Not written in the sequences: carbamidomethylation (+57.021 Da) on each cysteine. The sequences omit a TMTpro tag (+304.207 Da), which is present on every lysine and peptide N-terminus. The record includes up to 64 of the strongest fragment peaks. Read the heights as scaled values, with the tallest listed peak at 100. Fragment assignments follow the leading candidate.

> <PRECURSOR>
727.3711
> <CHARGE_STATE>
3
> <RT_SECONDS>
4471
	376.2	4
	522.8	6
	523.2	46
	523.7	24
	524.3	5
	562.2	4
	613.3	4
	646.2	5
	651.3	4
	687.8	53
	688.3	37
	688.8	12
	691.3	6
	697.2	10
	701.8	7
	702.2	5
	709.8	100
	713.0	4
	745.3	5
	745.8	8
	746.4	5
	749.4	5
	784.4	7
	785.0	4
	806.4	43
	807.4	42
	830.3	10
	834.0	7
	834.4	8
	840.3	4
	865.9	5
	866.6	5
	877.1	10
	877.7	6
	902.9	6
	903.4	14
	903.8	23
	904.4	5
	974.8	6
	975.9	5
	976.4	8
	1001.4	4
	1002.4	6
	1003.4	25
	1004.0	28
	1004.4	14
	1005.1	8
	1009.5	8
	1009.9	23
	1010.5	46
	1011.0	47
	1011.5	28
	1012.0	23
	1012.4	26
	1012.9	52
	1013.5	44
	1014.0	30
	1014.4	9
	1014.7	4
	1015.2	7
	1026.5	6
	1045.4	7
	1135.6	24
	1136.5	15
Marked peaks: 613.3 = y4, 1045.4 = y5, 523.2 = y5^2, 687.8 = y8^2, 745.8 = y9^2, 903.4 = y11^2, 376.2 = b1, 562.2 = b2, 691.3 = b3, 806.4 = b4, 1135.6 = b7, 784.4 = b8^2, 865.9 = b9^2, 1004.0 = b11^2, 1136.5 = b7 M+1
Peptide call: AWEDTLDKYCDR
How sure: almost certain
Also possible: none found
Modified residues: only the fixed ones; Chemical formula: C83[13C]14H148N20[15N]4O30S; Monoisotopic mass: 2179.0865 Da; Error: +2.3 ppm; Matched intensity: 25%; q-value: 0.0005; From protein: Extracellular matrix protein 1 (ECM1, A0A5K1UPK1); Residues: 388-399; Species: Macaca mulatta; Precursor neutral mass: 2179.091 Da; Residues whose order the peaks leave open: T5-D7, C10-D11

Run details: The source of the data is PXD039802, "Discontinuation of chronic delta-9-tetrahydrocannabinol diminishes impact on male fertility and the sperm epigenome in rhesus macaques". Sample organism: Macaca mulatta. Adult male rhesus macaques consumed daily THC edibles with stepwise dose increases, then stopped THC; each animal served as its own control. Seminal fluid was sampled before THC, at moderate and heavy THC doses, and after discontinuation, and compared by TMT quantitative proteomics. Experimental condition: run type: fraction series; material: seminal fluid; mixed conditions: pre-THC, moderate THC, heavy THC and post-discontinuation samples plus pooled reference. Digestion enzyme: trypsin. Instrument used: Orbitrap Fusion. Fragment m/z values are accurate only to about 0.5.